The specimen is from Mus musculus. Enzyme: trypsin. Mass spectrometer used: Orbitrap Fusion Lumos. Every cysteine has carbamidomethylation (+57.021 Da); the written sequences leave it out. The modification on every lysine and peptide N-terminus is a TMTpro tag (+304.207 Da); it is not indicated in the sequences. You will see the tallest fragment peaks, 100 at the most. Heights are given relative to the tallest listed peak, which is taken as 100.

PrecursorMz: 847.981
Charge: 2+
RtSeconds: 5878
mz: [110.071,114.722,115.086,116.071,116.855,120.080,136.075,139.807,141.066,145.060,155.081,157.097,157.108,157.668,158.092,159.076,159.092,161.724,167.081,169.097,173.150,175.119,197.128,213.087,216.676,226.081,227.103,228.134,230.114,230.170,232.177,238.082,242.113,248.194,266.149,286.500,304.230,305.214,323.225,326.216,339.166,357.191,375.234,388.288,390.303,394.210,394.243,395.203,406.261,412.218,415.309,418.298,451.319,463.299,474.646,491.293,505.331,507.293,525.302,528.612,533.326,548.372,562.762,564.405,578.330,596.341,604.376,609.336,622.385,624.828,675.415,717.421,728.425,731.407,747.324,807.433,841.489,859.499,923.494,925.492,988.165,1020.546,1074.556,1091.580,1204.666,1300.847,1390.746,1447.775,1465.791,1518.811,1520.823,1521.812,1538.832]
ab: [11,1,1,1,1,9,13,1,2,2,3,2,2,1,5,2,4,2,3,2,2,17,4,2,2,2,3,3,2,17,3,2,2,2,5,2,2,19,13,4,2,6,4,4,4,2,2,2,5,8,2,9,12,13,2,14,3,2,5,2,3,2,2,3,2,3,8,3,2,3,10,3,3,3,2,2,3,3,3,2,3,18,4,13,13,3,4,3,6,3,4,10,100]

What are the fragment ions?
y1 at 175.12, y3 at 395.20, y5 at 609.34, y8 at 923.49, y9 at 1020.55, y10 at 1091.58, y11 at 1204.67, b1 at 491.29, b2 at 604.38, b3 at 675.42, b5 at 859.50, y1-H2O at 157.11, y1-NH3 at 158.09, y10-NH3 at 1074.56, b5-H2O at 841.49, a1 at 463.30, int PSVQ at 412.22, int PSVQL at 525.30, immonium Y at 136.08, immonium W at 159.09, tag ion at 305.21

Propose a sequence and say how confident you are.
WIAPSVQLTGYR
Assignment confidence: 0.99

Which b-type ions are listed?
b1, b2, b3 and b5.

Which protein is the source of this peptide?
Fibronectin (Fn1, P11276), residues 1832 to 1843 (other genes whose proteins hold it: 2).

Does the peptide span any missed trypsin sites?
None.